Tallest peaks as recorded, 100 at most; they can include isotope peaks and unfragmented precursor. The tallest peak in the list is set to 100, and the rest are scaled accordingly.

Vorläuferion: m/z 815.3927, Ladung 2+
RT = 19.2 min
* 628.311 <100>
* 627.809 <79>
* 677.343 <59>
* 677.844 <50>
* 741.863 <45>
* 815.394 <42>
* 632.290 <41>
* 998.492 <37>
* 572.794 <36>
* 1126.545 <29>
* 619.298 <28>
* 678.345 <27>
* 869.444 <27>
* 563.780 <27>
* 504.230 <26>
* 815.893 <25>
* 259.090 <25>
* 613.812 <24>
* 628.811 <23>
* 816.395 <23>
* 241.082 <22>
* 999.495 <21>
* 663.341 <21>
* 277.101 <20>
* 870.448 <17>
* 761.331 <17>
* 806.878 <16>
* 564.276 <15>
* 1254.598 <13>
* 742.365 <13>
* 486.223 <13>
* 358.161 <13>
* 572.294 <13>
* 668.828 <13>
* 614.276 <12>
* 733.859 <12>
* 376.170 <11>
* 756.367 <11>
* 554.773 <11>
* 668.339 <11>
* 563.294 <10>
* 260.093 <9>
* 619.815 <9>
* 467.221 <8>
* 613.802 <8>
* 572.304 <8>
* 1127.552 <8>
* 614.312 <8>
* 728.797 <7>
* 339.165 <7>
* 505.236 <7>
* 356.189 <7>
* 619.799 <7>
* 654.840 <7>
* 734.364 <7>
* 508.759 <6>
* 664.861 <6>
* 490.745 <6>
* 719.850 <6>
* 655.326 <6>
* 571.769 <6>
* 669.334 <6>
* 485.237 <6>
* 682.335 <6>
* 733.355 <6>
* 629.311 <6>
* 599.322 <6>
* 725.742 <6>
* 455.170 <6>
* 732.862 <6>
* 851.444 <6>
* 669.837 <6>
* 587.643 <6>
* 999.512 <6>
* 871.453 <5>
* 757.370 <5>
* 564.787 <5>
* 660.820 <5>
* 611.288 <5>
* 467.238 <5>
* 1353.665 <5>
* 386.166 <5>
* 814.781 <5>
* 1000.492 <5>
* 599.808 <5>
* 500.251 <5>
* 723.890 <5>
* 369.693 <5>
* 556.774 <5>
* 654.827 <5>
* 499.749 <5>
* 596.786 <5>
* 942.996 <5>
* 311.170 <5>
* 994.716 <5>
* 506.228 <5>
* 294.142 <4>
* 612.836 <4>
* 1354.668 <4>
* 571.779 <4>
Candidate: EDLNRQLEQQVEE
Match probability: 0.99
Modifications: none; Calculated monoisotopic mass: 1628.7642 Da; Matched intensity: 72%; Bond coverage: 9 of 12; Source protein: Apolipoprotein A-IV (Apoa4, P06728); Residues: 290-302; Precursor neutral mass: 1628.771 Da
Identified fragments: 259.090 -> y2-H2O, 260.093 -> y2-H2O M+1, 277.101 -> y2, 358.161 -> b3, 376.170 -> y3, 386.166 -> EQQ internal, 455.170 -> b4-NH3, 485.237 -> EQQV internal, 486.223 -> y4-H2O, 490.745 -> b8-H2O²⁺, 499.749 -> b8²⁺, 500.251 -> b8²⁺ M+1, 504.230 -> y4, 505.236 -> y4 M+1, 554.773 -> b9-H2O²⁺, 563.780 -> b9²⁺, 611.288 -> b5-NH3, 614.276 -> y5-H2O, 619.298 -> b10-NH3²⁺, 619.799 -> b10-NH3²⁺ M+1, 627.809 -> b10²⁺, 628.311 -> b5, 629.311 -> b5 M+1, 632.290 -> y5, 668.339 -> b11-H2O²⁺, 668.828 -> b11-NH3²⁺, 669.334 -> b11-NH3²⁺ M+1, 669.837 -> b11-NH3²⁺ M+2, 677.343 -> b11²⁺, 677.844 -> b11²⁺ M+1, 678.345 -> b11²⁺ M+2, 732.862 -> b12-H2O²⁺, 733.355 -> b12-NH3²⁺, 741.863 -> b12²⁺, 742.365 -> b12²⁺ M+1, 756.367 -> b6, 757.370 -> b6 M+1, 761.331 -> y6, 806.878 -> p-NH3²⁺, 815.394 -> p²⁺, 815.893 -> p²⁺ M+1, 816.395 -> p²⁺ M+2, 851.444 -> b7-H2O, 869.444 -> b7, 870.448 -> b7 M+1, 871.453 -> b7 M+2, 998.492 -> b8, 999.495 -> b8 M+1, 1000.492 -> b8 M+2, 1126.545 -> b9, 1127.552 -> b9 M+1, 1254.598 -> b10, 1353.665 -> b11, 1354.668 -> b11 M+1

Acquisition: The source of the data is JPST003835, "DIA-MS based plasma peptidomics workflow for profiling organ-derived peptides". Species of origin: Mus musculus. Keep in mind that nobody digested this sample with a protease before measuring it. The measurements were made on timsTOF HT.